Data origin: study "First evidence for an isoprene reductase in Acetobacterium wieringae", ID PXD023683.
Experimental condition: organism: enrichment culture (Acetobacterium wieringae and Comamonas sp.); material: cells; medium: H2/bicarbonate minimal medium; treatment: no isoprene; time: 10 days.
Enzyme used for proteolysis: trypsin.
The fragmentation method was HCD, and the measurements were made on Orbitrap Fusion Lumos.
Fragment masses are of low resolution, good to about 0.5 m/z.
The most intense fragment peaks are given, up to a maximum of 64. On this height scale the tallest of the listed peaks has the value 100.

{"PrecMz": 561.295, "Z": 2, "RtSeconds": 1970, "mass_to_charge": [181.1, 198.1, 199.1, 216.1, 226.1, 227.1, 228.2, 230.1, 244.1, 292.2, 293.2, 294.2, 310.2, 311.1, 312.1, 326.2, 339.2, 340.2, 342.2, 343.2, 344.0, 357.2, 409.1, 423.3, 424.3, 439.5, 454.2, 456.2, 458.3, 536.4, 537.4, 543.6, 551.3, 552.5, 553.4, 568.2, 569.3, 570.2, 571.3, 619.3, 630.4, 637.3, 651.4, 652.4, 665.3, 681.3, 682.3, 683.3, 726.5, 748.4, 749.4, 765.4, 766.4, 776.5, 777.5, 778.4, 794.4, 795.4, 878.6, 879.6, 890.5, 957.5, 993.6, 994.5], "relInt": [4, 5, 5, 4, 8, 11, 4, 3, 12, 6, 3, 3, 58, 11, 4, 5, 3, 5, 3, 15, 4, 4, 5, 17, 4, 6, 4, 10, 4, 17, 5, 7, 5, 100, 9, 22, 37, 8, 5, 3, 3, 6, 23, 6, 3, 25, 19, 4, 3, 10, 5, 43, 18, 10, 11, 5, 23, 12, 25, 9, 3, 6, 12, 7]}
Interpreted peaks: 310.2 = y2 +YK, 423.3 = y3 +I, 536.4 = y4 +L, 651.4 = y5 +D, 326.2 = y5++, 765.4 = y6 +N, 878.6 = y7 +L, 993.6 = y8 +D, 244.1 = b2 +QD, 357.2 = b3 +L, 292.2 = y2-H2O, 748.4 = y6-NH3, 226.1 = b2-H2O, 227.1 = b2-NH3, 339.2 = b3-H2O, 340.2 = b3-NH3, 454.2 = b4-NH3, 568.2 = b5-H2O, 569.3 = b5-NH3, 681.3 = b6-H2O, 794.4 = b7-H2O, 957.5 = b8-H2O, 216.1 = a2, 552.5 = parent-H2O++, 424.3 = y3 isotope, 537.4 = y4 isotope, 570.2 = b5-NH3 isotope, 652.4 = y5 isotope, 749.4 = y6-NH3 isotope, 766.4 = y6 isotope, 879.6 = y7 isotope, 994.5 = y8 isotope
Candidate peptides:
- QDLNDLIYK	secure
Chemical formula: C50H80N12O17
Monoisotopic mass: 1120.5764 Da
Share of listed intensity explained: 74%
Order not shown by the fragments: Y8-K9